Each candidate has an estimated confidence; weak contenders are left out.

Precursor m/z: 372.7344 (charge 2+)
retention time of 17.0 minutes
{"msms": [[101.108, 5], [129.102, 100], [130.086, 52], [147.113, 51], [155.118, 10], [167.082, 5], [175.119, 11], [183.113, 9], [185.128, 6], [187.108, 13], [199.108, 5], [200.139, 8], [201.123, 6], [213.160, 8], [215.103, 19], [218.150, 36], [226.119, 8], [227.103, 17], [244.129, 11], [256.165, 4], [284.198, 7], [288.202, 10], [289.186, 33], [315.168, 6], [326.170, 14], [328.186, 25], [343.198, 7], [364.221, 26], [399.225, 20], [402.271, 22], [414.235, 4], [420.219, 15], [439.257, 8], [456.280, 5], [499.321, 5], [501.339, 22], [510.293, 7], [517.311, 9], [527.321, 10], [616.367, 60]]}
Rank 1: KDVLAAK, very high
Modifications: none; Chemical formula: C33H61N9O10; Theoretical neutral mass: 743.4541 Da; Mass error: +0.1 ppm; Share of listed intensity explained: 88%; Residues whose order the peaks leave open: none
Fragment annotation:
129.102 → y1-18
616.367 → y6
130.086 → y1-17
147.113 → y1
218.150 → y2
289.186 → y3
364.221 → precursor-17(2+)
328.186 → internal-DVL
402.271 → y4
501.339 → y5
399.225 → internal-DVLA
215.103 → internal-DV
227.103 → b2-17
326.170 → b3-17
187.108 → internal-DV-28
244.129 → b2
527.321 → b5
226.119 → b2-18
213.160 → internal-VL
439.257 → b4-17
200.139 → y2-18
510.293 → b5-17
343.198 → b3
284.198 → internal-VLA
185.128 → internal-LA
201.123 → y2-17
456.280 → b4
101.108 → a1
499.321 → a5
256.165 → internal-LAA

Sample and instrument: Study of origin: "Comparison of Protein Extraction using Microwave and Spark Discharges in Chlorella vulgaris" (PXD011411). The sample is from Chlorella vulgaris. Sample details: material: whole cells; treatment: spark discharge; extract: pellet; time: directly processed. Peptides were produced with trypsin as the protease. Note that the data were acquired on Q Exactive with HCD fragmentation.